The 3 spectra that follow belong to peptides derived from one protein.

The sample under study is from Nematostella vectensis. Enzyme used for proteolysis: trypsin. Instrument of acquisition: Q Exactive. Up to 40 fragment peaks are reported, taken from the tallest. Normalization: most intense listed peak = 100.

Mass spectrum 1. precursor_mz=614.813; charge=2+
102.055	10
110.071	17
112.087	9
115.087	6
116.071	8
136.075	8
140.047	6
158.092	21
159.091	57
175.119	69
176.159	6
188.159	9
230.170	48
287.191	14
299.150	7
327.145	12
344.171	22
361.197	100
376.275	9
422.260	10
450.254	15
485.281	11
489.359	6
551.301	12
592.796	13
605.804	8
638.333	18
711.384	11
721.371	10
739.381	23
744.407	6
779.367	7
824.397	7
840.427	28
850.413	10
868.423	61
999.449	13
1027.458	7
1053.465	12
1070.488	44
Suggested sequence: (+229.16)-GYTSTEWR
Probability correct: 99%
Peak identities:
102.055	10	Imm-E
110.071	17	n/a
112.087	9	Imm-R-NH3
115.087	6	n/a
116.071	8	n/a
136.075	8	Imm-Y
140.047	6	n/a
158.092	21	y1-NH3
159.091	57	Imm-W
175.119	69	y1
176.159	6	n/a
188.159	9	n/a
230.170	48	intact tag
287.191	14	b1
299.150	7	n/a
327.145	12	n/a
344.171	22	y2-NH3
361.197	100	y2
376.275	9	n/a
422.260	10	a2
450.254	15	b2
485.281	11	n/a
489.359	6	n/a
551.301	12	b3
592.796	13	n/a
605.804	8	precursor-H2O++
638.333	18	b4
711.384	11	a5
721.371	10	b5-H2O
739.381	23	b5
744.407	6	n/a
779.367	7	y6
824.397	7	n/a
840.427	28	a6
850.413	10	b6-H2O
868.423	61	b6
999.449	13	n/a
1027.458	7	n/a
1053.465	12	n/a
1070.488	44	n/a

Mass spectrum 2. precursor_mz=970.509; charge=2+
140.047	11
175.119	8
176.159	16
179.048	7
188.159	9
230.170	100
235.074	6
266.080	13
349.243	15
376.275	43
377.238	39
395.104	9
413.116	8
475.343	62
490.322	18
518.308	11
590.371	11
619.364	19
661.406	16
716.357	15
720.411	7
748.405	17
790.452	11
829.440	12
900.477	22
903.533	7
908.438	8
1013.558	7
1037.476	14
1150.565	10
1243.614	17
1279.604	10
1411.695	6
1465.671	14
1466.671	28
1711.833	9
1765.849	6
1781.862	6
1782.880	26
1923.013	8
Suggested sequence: (+229.16)-FLEEC(+57.02)EIEADVK(+229.16)
Probability correct: 99%
Peak identities:
140.047	11	n/a
175.119	8	n/a
176.159	16	n/a
179.048	7	n/a
188.159	9	n/a
230.170	100	intact tag
235.074	6	n/a
266.080	13	n/a
349.243	15	a1
376.275	43	y1
377.238	39	b1
395.104	9	n/a
413.116	8	n/a
475.343	62	y2
490.322	18	b2
518.308	11	n/a
590.371	11	y3
619.364	19	b3
661.406	16	y4
716.357	15	n/a
720.411	7	a4
748.405	17	b4
790.452	11	y5
829.440	12	n/a
900.477	22	n/a
903.533	7	y6
908.438	8	b5
1013.558	7	n/a
1037.476	14	b6
1150.565	10	b7
1243.614	17	n/a
1279.604	10	b8
1411.695	6	n/a
1465.671	14	b10
1466.671	28	n/a
1711.833	9	n/a
1765.849	6	n/a
1781.862	6	n/a
1782.880	26	n/a
1923.013	8	n/a

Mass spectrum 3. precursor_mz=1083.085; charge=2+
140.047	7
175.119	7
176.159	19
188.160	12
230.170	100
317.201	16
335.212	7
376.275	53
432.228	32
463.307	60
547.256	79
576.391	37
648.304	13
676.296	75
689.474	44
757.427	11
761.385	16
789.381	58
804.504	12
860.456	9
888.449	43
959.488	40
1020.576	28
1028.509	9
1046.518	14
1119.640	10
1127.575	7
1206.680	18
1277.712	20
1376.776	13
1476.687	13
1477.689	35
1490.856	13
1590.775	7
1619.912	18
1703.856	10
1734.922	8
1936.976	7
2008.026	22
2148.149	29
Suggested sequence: (+229.16)-SDDEIVASVSEDILSK(+229.16)
Probability correct: 99%
Peak identities:
140.047	7	n/a
175.119	7	n/a
176.159	19	n/a
188.160	12	n/a
230.170	100	intact tag
317.201	16	b1
335.212	7	n/a
376.275	53	y1
432.228	32	b2
463.307	60	y2
547.256	79	b3
576.391	37	y3
648.304	13	a4
676.296	75	b4
689.474	44	y4
757.427	11	n/a
761.385	16	a5
789.381	58	b5
804.504	12	y5
860.456	9	a6
888.449	43	b6
959.488	40	b7
1020.576	28	y7
1028.509	9	b8-H2O
1046.518	14	b8
1119.640	10	y8
1127.575	7	b9-H2O
1206.680	18	y9
1277.712	20	y10
1376.776	13	y11
1476.687	13	b12
1477.689	35	n/a
1490.856	13	n/a
1590.775	7	n/a
1619.912	18	n/a
1703.856	10	n/a
1734.922	8	n/a
1936.976	7	n/a
2008.026	22	n/a
2148.149	29	n/a

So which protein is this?
Dynein axonemal heavy chain 7 (NEMVEDRAFT_v1g161999, A7RRR2).